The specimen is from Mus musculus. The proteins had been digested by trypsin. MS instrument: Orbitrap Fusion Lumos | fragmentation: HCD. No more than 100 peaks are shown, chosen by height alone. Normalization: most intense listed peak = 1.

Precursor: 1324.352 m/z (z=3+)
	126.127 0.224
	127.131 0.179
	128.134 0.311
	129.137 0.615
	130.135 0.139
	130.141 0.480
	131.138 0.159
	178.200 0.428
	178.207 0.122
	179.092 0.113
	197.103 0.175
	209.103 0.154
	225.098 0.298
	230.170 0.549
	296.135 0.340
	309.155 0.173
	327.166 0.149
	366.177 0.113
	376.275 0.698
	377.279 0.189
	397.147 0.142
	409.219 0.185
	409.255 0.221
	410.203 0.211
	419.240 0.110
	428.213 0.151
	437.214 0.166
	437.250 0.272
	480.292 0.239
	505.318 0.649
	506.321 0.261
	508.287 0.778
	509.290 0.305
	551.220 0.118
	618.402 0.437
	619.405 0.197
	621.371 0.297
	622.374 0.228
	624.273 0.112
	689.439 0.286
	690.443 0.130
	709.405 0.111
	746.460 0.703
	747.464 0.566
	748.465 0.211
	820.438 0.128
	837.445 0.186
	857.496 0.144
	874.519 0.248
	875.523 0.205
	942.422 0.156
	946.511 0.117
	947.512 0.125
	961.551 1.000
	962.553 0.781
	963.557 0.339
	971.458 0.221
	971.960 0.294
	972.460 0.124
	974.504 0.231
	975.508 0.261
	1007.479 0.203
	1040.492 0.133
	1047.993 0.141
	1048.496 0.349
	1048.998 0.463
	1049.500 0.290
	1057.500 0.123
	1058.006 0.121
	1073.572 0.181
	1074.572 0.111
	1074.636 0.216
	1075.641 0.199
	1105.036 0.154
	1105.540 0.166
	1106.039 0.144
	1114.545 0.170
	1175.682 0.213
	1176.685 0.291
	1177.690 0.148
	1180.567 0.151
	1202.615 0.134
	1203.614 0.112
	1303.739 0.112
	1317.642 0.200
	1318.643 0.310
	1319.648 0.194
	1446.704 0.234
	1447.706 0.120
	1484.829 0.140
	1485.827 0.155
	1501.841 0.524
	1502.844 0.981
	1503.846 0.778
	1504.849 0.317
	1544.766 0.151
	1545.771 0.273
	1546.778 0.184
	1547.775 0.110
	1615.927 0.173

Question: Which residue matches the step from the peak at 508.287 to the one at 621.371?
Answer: The gap comes to 113.084. The residue that fits is leucine or isoleucine (L/I), residue mass 113.084.

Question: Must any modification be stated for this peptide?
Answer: Yes, a TMT 6/10/11-plex tag on K36.

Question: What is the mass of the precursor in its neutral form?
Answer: Applying (m/z − 1.00728) × 3 yields 3970.034 Da.

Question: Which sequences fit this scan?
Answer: VISHAISEHVEDAGVHSGDATLMLPTQTISQGAIEK(tmt)
Confidence in the match: secure

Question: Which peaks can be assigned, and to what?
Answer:
126.127: reporter
127.131: reporter
128.134: reporter
129.137: reporter
130.135: reporter
130.141: reporter
131.138: reporter
197.103: int(SH-CO)
209.103: int(HA)
225.098: int(SH)
230.170: whole tag
296.135: int(SHA)
309.155: int(PTQ-H2O)
327.166: int(PTQ)
366.177: int(EHV)
376.275: y1
377.279: y1+i
397.147: int(HSGD)
409.219: int(ISHA)
409.255: a4
419.240: b4-H2O
428.213: int(PTQT)
437.250: b4
480.292: a5
505.318: y2
506.321: y2+i
508.287: b5
509.290: b5+i
618.402: y3
619.405: y3+i
621.371: b6
622.374: b6+i
689.439: y4
690.443: y4+i
746.460: y5
747.464: y5+i
748.465: y5+2i
837.445: b8
857.496: y6-NH3
874.519: y6
875.523: y6+i
946.511: a9
947.512: a9+i
961.551: y7
962.553: y7+i
963.557: y7+2i
974.504: b9
975.508: b9+i
1047.993: b21-H2O²⁺
1048.496: b21-H2O²⁺+i
1048.998: b21-H2O²⁺+2i
1049.500: b21-H2O²⁺+3i
1073.572: b10
1074.572: b10+i
1074.636: y8
1075.641: y8+i
1175.682: y9
1176.685: y9+i
1177.690: y9+2i
1202.615: b11
1203.614: b11+i
1303.739: y10
1317.642: b12
1318.643: b12+i
1319.648: b12+2i
1501.841: y12
1544.766: b15
1545.771: b15+i
1546.778: b15+2i
1547.775: b15+3i

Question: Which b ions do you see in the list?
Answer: b4, b5, b6, b8, b9, b10, b11, b12 and b15.

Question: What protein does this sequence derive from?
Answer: Carbamoyl-phosphate synthase [ammonia], mitochondrial (Cps1, Q8C196), residues 1187 to 1222.